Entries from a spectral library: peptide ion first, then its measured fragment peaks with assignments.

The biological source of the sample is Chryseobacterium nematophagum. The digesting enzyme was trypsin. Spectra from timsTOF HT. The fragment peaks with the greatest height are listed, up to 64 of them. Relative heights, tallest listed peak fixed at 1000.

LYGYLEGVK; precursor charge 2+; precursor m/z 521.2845
239.109 / 40, 249.158 / 24 <a2>, 257.170 / 22, 304.200 / 24,
334.178 / 39 <b3>, 379.221 / 26, 390.208 / 27, 397.725 / 27,
406.185 / 25, 407.739 / 26, 414.228 / 29 <y4-H2O>, 432.238 / 36,
432.250 / 53 <y4>, 465.728 / 22, 467.241 / 32, 469.740 / 27,
477.210 / 28, 484.268 / 136, 490.260 / 30, 490.279 / 23,
506.767 / 32, 507.224 / 34, 537.223 / 30, 539.274 / 26,
545.335 / 113 <y5>, 548.274 / 26, 551.287 / 25, 552.283 / 24,
565.766 / 30, 567.232 / 24, 570.270 / 23, 587.251 / 26,
591.308 / 79, 596.272 / 41, 600.267 / 33, 601.286 / 25,
602.287 / 31, 605.285 / 126, 618.308 / 45, 637.352 / 34,
642.292 / 34, 645.286 / 32, 647.331 / 30, 665.334 / 191,
665.351 / 84, 680.251 / 43, 708.397 / 44 <y6>, 714.338 / 38,
716.371 / 35, 733.353 / 68, 752.363 / 39, 762.349 / 33,
763.373 / 56, 765.414 / 1000 <y7>, 822.464 / 33, 850.454 / 78,
850.459 / 198, 868.391 / 45, 928.478 / 274 <y8>, 929.504 / 40,
961.491 / 55, 979.509 / 22, 1021.571 / 67, 1040.538 / 55
Assignment confidence: 0.99

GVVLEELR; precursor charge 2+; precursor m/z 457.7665
225.107 / 13, 229.170 / 10, 254.150 / 12, 288.206 / 71 <y2>,
326.204 / 14, 343.691 / 31, 362.182 / 22, 365.706 / 12,
383.216 / 16, 383.548 / 17, 399.231 / 13, 409.204 / 16,
412.524 / 13, 417.247 / 115 <y3>, 446.259 / 12, 471.297 / 15,
492.179 / 10, 519.289 / 14, 519.302 / 12, 528.274 / 27 <y4-H2O>,
546.274 / 32, 546.290 / 504 <y4>, 549.317 / 24, 568.044 / 13,
623.349 / 27, 641.367 / 12 <y5-H2O>, 642.344 / 25 <y5-NH3>, 648.317 / 13,
657.417 / 11, 659.373 / 1000 <y5>, 659.400 / 12, 660.347 / 16,
670.357 / 11, 687.406 / 20, 724.415 / 13, 741.418 / 17 <y6-NH3>,
758.443 / 632 <y6>, 758.471 / 14, 759.424 / 20, 760.460 / 11,
773.376 / 13, 913.538 / 51, 915.442 / 19
Assignment confidence: 0.90